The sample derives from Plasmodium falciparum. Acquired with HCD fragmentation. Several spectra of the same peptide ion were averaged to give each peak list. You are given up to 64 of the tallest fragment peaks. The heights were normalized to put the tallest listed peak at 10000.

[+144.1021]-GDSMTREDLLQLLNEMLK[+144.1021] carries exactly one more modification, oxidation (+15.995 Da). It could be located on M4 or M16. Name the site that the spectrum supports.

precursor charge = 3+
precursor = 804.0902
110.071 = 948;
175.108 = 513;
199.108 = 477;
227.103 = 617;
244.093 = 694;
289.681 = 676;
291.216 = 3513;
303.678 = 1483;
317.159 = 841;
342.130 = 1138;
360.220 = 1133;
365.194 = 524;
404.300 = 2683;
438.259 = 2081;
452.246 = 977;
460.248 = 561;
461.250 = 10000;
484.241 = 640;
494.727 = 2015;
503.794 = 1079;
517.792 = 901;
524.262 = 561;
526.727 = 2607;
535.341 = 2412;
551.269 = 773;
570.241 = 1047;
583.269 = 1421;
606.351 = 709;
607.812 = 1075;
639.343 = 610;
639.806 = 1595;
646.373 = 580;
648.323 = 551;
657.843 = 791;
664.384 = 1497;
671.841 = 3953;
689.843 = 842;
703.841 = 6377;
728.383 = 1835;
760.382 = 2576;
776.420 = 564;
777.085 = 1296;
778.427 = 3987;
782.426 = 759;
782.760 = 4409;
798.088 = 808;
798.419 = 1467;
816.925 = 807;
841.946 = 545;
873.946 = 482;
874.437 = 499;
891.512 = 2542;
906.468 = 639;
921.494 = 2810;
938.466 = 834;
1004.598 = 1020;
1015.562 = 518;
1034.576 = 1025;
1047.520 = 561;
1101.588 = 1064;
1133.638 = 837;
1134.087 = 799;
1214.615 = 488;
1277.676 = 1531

The modification lies on M4, hence [+144.1021]-GDSM[+15.9949]TREDLLQLLNEMLK[+144.1021]. M4 accounts for b8++ at 526.727, b11++ at 703.841 and y5 at 778.427, which M16 cannot do.

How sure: confident
Identified fragments: [(244.093, "int NE"), (291.216, "y1"), (317.159, "b2"), (404.300, "y2"), (526.727, "b8++"), (535.341, "y3"), (583.269, "b9++"), (639.806, "b10++"), (646.373, "y4-H2O"), (664.384, "y4"), (703.841, "b11++"), (760.382, "b12++"), (778.427, "y5"), (782.760, "precursor-CH4SO+++"), (798.088, "precursor-H2O+++"), (798.419, "precursor-NH3+++"), (816.925, "b13++"), (873.946, "b14++"), (874.437, "b14++ M+1"), (891.512, "y6"), (938.466, "b15++"), (1004.598, "y7"), (1214.615, "b10-CH4SO")]